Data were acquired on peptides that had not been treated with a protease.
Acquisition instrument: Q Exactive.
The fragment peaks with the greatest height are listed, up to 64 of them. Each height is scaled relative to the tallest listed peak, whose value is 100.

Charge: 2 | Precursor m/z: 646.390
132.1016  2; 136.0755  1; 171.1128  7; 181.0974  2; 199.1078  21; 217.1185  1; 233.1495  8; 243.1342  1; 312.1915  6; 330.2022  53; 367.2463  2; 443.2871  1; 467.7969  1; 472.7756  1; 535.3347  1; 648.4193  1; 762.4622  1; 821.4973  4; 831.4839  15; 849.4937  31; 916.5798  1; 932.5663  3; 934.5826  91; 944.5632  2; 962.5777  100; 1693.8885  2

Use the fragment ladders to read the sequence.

The precursor, m/z 646.390 with charge state 2+, has neutral mass 1290.765 Da.

Beginning at water plus a proton (19.018), read the y ions from the C-terminus:
y1 132.1016: +113.0838 = L/I
y2 233.1495: +101.0479 = T
y3 330.2022: +97.0527 = P
y4 443.2871: +113.0849 = L/I
The whole peptide (MH+) lies 848.49 above the last y ion, matching a gap that this step does not resolve

b fragments, read from the N-terminus, starting with one proton (1.007):
b? 367.2463: +366.2390 = a gap that this step does not resolve
b? 535.3347: +168.0884 = perhaps A + P (order unknown)
b? 648.4193: +113.0846 = L/I
b? 762.4622: +114.0429 = a mass that would fit N, or G + G
b? 849.4937: +87.0315 = S
b? 962.5777: +113.0840 = L/I
MH+ minus water minus the last b ion: 311.18 = a gap that this step does not resolve

So far the sequence reads [gap 366.2390][gap 168.0884]L[gap 114.0429]SLPTL, with masses in place of the unread parts. Any L could be I.

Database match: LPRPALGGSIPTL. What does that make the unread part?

366.2390 = LPR (calculated 366.238)
168.0884 = PA (calculated 168.090)
114.0429 = GG (calculated 114.043)
The peptide's calculated mass is 1290.766 Da.

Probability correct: 99%
Peak assignments:
  132.1016 y1
  171.1128 internal LG
  181.0974 internal PT-H2O
  199.1078 internal PT
  233.1495 y2
  312.1915 y3-H2O
  330.2022 y3
  367.2463 b3
  443.2871 y4
  535.3347 b5
  648.4193 b6
  762.4622 b8
  821.4973 a9
  831.4839 b9-H2O
  849.4937 b9
  934.5826 a10
  944.5632 b10-H2O
  962.5777 b10